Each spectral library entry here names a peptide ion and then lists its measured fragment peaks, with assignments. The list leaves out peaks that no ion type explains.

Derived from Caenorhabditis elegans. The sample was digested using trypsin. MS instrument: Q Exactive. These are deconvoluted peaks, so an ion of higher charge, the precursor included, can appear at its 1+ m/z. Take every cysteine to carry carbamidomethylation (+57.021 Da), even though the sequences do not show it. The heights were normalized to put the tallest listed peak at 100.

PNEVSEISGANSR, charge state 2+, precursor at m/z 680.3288
175.12:4 y1
186.09:7 internal-AN
212.10:40 b2
324.13:4 b3-NH3
341.14:46 b3
440.22:7 b4
504.26:7 y5
591.28:31 y6
704.37:9 y7
833.42:7 y8
920.45:100 y9
1019.52:9 y10
1148.56:30 y11
1262.58:10 y12
Est. probability: 0.99

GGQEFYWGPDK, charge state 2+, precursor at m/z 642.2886
147.11:22 y1
155.08:3 internal-GP
159.09:3 immonium W
186.09:5 internal-GQ
215.11:5 a3
243.11:24 b3
258.11:2 internal-QE
270.11:4 internal-GPD
277.12:2 internal-EF
359.19:31 y3
372.15:6 b4
398.20:5 y4-H2O
416.21:100 y4
456.19:3 internal-WGPD
576.26:4 y9-H2O^2+
602.29:60 y5
765.35:40 y6
912.42:52 y7
1023.46:4 y8-H2O
1041.47:42 y8
Est. probability: 0.99

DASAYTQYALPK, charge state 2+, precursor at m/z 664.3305
147.11:31 y1
159.08:48 a2
187.07:50 b2
244.16:100 y2
256.09:63 b3-H2O
274.10:8 b3
327.13:37 b4-H2O
357.25:12 y3
591.35:7 y5
820.45:43 y7
983.52:36 y8
Est. probability: 0.99

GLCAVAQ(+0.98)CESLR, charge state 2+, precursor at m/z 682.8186
143.12:7 a2
171.11:8 b2
175.12:4 y1
204.08:3 internal-CA-CO
232.07:14 internal-CA
331.14:37 b3
375.24:4 y3
402.18:16 b4
501.25:5 b5
664.31:21 y5
793.35:24 y6
864.39:100 y7
963.46:49 y8
1034.49:42 y9
1194.53:6 y10
Est. probability: 0.99